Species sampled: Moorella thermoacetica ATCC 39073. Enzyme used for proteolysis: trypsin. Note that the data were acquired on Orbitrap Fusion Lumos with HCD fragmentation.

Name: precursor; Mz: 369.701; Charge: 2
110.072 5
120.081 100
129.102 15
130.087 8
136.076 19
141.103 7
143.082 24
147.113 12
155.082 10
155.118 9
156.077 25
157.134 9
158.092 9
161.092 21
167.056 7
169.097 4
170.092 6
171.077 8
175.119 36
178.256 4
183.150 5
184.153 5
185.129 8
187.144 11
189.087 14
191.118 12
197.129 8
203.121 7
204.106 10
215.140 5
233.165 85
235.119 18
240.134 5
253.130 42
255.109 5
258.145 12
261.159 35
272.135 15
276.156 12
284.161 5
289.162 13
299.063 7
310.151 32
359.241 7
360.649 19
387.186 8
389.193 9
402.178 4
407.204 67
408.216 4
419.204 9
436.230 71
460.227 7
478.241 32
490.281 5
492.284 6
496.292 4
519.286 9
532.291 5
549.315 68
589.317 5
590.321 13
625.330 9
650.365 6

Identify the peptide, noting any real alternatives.
FLAPGPH
Assignment confidence: 98%
Close rivals: none in contention

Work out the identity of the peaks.
ion	m/z
Imm-F	120.081
a(2)	233.165
y(4)	407.204
y(2)	253.130
b(2)	261.159
y(3)	310.151
y(5)	478.241
y(1)	156.077
y(2)-H2O	235.119
int(PG)	155.082
y(4)²⁺	204.106
y(4)-H2O	389.193
int(LA-CO)	157.134
int(LA)	185.129
int(AP-CO)	141.103
Imm-H	110.072
int(AP)	169.097

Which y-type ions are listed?
y1, y2, y3, y4 and y5.

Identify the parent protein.
Glycine--tRNA ligase beta subunit (glyS, Q2RKV5), residues 190 to 196 (shared; other genes: 1).